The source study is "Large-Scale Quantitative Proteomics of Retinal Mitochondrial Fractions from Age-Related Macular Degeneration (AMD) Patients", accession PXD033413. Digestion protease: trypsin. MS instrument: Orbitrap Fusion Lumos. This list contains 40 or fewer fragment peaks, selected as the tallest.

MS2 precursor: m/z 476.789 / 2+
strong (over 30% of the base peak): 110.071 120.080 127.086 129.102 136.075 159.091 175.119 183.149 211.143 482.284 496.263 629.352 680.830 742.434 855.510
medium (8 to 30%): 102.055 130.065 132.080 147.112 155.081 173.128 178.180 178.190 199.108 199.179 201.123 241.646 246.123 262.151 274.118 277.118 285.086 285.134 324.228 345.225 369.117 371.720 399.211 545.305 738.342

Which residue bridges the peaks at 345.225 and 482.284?
The spacing comes out at 137.059. That corresponds to histidine (H), residue mass 137.059.

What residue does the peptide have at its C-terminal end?
Arginine, R.

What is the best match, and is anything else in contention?
PLIFHLGR
Reliability: confident, 99%
Runners-up: none

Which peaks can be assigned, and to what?
110.071 = imm. H | 120.080 = imm. F | 175.119 = y1 | 183.149 = a2 | 211.143 = b2 | 241.646 = y4(2+) | 285.134 = internal FH | 324.228 = b3 | 345.225 = y3 | 371.720 = y6(2+) | 482.284 = y4 | 629.352 = y5 | 742.434 = y6 | 855.510 = y7

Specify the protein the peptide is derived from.
N-acetylgalactosamine-6-sulfatase (GALNS, P34059), residues 439 to 446.

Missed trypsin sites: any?
Missed cleavages: none.

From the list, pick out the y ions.
y1, y3, y4, y5, y6 and y7.